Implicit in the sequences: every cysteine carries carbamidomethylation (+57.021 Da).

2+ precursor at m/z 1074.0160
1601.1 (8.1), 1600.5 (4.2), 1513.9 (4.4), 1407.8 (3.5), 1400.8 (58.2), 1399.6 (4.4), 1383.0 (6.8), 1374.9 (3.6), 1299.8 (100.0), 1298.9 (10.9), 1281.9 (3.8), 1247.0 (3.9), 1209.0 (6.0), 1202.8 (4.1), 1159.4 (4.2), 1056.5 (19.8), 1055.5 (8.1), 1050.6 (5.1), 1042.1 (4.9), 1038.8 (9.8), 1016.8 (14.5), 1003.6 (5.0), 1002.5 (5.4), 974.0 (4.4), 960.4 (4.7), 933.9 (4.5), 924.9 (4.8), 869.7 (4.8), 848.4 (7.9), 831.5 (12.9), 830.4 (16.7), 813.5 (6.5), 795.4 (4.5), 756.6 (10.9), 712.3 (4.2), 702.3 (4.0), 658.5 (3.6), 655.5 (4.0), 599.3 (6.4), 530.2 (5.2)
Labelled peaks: y6 655.5 | y7 756.6 | y8 869.7 | y9 1016.8 | y11 1202.8 | y12 1299.8 | y13 1400.8 | y14 1513.9 | y15 1601.1 | b8 848.4 | b10 1002.5 | y12-H2O 1281.9 | y13-H2O 1383.0 | b5-NH3 530.2 | b8-H2O 830.4 | b13-NH3 1374.9
Sequences that fit:
  QSSEDSITPGEFITQATAEK[Label:13C(6)15N(2)] (99%)
Modified residues: a heavy SILAC label on K20
Matched intensity: 63%
Backbone bonds with an ion: 10 of 19
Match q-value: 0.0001
Protein match: CamS sex pheromone cAM373 (camS, A0A0H3KHJ9)
Residues: 250-269
Order not shown by the fragments: Q1-D5, Q15-K20

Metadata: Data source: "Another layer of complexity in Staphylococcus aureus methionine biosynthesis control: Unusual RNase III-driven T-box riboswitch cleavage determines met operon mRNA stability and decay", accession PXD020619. Sample from Staphylococcus aureus subsp. aureus str. Newman. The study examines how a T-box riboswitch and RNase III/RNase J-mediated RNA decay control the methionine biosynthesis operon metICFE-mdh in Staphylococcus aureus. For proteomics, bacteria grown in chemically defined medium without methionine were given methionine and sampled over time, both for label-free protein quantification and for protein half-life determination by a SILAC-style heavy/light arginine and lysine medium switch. Conditions of this sample: strain: Newman; material: cells; medium: chemically defined medium without methionine; treatment: methionine addition after methionine deprivation; dose: 10 mM methionine. The protein sample was treated with trypsin for digestion. Fragment m/z values are accurate only to about 0.5.